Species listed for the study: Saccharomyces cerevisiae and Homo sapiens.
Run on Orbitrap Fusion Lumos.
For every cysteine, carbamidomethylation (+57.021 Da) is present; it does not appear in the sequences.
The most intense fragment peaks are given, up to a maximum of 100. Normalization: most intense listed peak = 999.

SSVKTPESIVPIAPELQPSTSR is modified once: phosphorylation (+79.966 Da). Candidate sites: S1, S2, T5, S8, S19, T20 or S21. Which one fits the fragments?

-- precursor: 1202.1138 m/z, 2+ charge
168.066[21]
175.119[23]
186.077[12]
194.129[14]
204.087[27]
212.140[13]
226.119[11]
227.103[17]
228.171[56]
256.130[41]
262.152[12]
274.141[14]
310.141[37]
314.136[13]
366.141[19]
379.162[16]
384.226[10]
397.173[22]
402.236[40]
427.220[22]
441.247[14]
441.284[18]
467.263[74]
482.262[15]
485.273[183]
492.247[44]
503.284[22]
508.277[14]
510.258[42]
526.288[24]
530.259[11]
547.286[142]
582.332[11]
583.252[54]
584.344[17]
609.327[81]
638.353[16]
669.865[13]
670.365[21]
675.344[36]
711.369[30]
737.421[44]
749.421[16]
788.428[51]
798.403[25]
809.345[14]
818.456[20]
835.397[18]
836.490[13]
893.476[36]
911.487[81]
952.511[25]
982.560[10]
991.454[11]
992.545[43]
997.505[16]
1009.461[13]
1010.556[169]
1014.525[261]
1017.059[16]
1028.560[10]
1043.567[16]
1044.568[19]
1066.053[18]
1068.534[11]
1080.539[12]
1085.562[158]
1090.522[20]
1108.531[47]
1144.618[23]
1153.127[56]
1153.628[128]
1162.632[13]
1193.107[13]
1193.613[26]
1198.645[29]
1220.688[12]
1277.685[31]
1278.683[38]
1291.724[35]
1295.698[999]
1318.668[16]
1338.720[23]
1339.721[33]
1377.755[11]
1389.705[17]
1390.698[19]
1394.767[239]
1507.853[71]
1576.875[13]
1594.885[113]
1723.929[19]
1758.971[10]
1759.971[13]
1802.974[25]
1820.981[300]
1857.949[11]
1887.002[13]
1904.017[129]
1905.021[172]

SSVKT[Phospho]PESIVPIAPELQPSTSR, with T5 as the site. Fits T5, not S2: b3 at 274.141 and b4 at 402.236. The modification must be on T5, not on S8, to fit b5 at 583.252, y15 at 1594.885 and y17 at 1820.981. Checked against b3 at 274.141 and b4 at 402.236: T5 fits, no fit for S1.

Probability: 0.99
Peak identities: 175.119 -> y1; 262.152 -> y2; 547.286 -> y5; 675.344 -> y6; 788.428 -> y7; 1014.525 -> y9; 1085.562 -> y10; 1198.645 -> y11; 1295.698 -> y12; 1394.767 -> y13; 1507.853 -> y14; 1594.885 -> y15; 1723.929 -> y16; 1820.981 -> y17; 274.141 -> b3; 402.236 -> b4; 583.252 -> b5; 809.345 -> b7; 1009.461 -> b9; 1108.531 -> b10; 1318.668 -> b12; 1389.705 -> b13; 530.259 -> y5-NH3; 997.505 -> y9-NH3; 1068.534 -> y10-NH3; 1277.685 -> y12-H2O; 1278.683 -> y12-NH3; 1576.875 -> y15-H2O; 1802.974 -> y17-H2O; 1904.017 -> y18-H3PO4; 952.511 -> y18-H3PO4 2+; 256.130 -> b3-H2O; 384.226 -> b4-H2O; 485.273 -> b5-H3PO4; 582.332 -> b6-H3PO4; 711.369 -> b7-H3PO4; 798.403 -> b8-H3PO4; 911.487 -> b9-H3PO4; 991.454 -> b9-H2O; 1010.556 -> b10-H3PO4; 1090.522 -> b10-H2O; 1220.688 -> b12-H3PO4; 1291.724 -> b13-H3PO4; 1758.971 -> b17-H3PO4; 1080.539 -> a10; 1153.127 -> precursor-H3PO4 2+; 1193.107 -> precursor-H2O 2+; 1193.613 -> precursor-NH3 2+; 226.119 -> int(QP); 227.103 -> int(PE); 228.171 -> int(VK); 314.136 -> int(PES); 427.220 -> int(PESI); 508.277 -> int(PIAPE); 526.288 -> int(PESIV); 1153.628 -> precursor-H3PO4 2+ isotope; 1390.698 -> b13 isotope; 1759.971 -> b17-H3PO4 isotope; 1905.021 -> y18-H3PO4 isotope